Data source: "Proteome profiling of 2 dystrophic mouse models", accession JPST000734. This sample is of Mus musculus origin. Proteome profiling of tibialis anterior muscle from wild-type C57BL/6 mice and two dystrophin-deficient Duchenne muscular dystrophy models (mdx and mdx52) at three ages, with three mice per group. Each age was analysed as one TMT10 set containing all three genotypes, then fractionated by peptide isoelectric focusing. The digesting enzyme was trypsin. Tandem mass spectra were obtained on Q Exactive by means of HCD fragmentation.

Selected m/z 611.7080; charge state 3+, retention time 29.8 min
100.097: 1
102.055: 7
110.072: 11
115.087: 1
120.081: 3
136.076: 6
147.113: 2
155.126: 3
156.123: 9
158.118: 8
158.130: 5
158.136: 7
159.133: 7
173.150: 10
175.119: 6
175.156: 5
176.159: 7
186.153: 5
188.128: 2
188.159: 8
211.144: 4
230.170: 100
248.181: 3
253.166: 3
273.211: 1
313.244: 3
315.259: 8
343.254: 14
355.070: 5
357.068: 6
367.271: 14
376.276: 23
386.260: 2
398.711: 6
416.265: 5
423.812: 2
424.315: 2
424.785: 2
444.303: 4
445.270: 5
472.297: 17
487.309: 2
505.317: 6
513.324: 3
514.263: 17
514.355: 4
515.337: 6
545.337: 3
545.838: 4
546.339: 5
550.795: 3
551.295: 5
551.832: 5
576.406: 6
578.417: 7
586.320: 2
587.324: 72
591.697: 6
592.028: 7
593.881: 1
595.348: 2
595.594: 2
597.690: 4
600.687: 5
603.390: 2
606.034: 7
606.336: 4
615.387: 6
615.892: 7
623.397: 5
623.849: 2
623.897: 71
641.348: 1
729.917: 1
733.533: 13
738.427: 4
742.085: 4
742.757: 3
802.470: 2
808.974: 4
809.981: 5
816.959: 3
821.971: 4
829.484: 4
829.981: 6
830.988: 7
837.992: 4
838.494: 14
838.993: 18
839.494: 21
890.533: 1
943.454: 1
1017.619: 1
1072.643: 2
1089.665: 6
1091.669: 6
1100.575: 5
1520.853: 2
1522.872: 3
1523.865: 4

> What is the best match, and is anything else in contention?
[TMT6plex]-LEDIREDK[TMT6plex]K[TMT6plex]
Probability: 99%

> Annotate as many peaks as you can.
102.06	Imm-E
230.17	whole tag
315.26	a1
343.25	b1
367.27	y2²⁺
376.28	y1
416.27	y6³⁺
424.79	y3²⁺
444.30	a2
472.30	b2
514.26	int EDIR
550.80	b7²⁺
587.32	b3
606.03	precursor-NH3³⁺
615.39	y6-NH3²⁺
615.89	y6-NH3²⁺ isotope
623.90	y6²⁺
733.53	y2
838.49	b5-H2O
1100.58	b7